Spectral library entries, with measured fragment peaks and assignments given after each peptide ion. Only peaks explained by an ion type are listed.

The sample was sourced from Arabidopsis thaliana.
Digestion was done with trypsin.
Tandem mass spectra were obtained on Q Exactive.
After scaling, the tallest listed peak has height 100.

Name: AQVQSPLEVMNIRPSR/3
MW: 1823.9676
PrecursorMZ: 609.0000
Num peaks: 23
175.120 32 y1
183.078 28 b2-NH3
200.104 89 b2
200.141 17 int(QV-CO)
201.125 37 int(EV-CO)
211.109 11 int(EV-H2O)
228.135 22 int(QV)
229.120 21 int(EV)
299.173 11 b3
342.203 16 int(LEV)
359.205 17 y3
486.778 9 y8++
551.300 11 y9++
656.368 71 y11++
691.378 12 y12-NH3++
699.885 100 y12++
754.909 21 y13-H2O++
755.405 49 y13-NH3++
763.916 59 y13++
813.451 90 y14++
856.450 7 y7-NH3
868.955 10 y15-NH3++
955.525 19 y8-NH3
Certainty: very high

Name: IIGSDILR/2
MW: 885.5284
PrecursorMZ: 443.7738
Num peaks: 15
158.094 4 y1-NH3
175.120 18 y1
199.182 43 a2
227.177 8 b2
260.088 2 int(GSD)
271.178 3 y2-NH3
288.204 19 y2
373.175 4 int(IGSD)
401.289 16 y3
516.316 2 y4
603.344 5 y5
642.360 2 y6-H2O
643.348 4 y6-NH3
660.371 100 y6
773.457 23 y7
Certainty: very high

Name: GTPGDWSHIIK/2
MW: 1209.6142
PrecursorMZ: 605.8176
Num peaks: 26
127.087 8 int(PG-CO)
129.103 35 y1-H2O
130.087 25 y1-NH3
131.082 18 a2
147.113 48 y1
155.082 13 int(PG)
159.077 16 b2
159.092 4 immonium W
225.101 4 int(SH)
251.152 3 int(HI)
260.197 30 y2
270.109 28 int(PGD)
338.184 8 int(SHI)
373.283 8 y3
410.673 8 b8-H2O++
467.215 3 b9-H2O++
478.255 3 y8++
510.342 12 y4
524.261 3 int(WSHI)
526.783 100 y9++
596.809 4 precursor-H2O++
680.280 37 int(PGDWSH)
783.459 23 y6
898.478 23 y7
955.505 55 y8
1052.558 31 y9
Certainty: very high

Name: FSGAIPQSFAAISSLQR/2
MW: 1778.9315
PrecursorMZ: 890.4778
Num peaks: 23
120.082 33 immonium F
175.120 8 y1
201.125 4 int(IS)
216.099 8 int(QS)
226.120 10 int(PQ)
235.110 4 b2
274.122 9 b3-H2O
292.131 10 b3
311.175 4 int(SLQ-H2O)
313.153 4 int(PQS)
329.184 8 int(SLQ)
335.173 13 a4
363.168 27 b4
590.330 7 y5
652.856 10 y12++
703.425 5 y6
774.455 8 y7
845.486 9 y8
992.552 10 y9
1079.595 16 y10
1207.635 4 y11
1287.671 4 y12-NH3
1304.705 100 y12
Certainty: very high

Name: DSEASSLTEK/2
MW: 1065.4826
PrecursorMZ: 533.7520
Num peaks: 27
129.103 28 y1-H2O
130.087 13 y1-NH3
147.114 31 y1
175.072 69 a2
183.076 5 int(EA-H2O)
185.057 37 b2-H2O
189.088 10 int(SE-CO)
199.073 22 int(SE-H2O)
201.088 7 int(EA)
201.123 5 int(SL)
203.067 33 b2
217.083 21 int(SE)
258.146 16 y2-H2O
276.157 18 y2
314.100 51 b3-H2O
332.111 13 b3
377.205 47 y3
385.137 6 b4-H2O
490.291 19 y4
577.323 29 y5
646.346 7 y6-H2O
664.355 84 y6
717.382 13 y7-H2O
735.393 100 y7
846.423 16 y8-H2O
847.416 5 y8-NH3
864.436 38 y8
Certainty: very high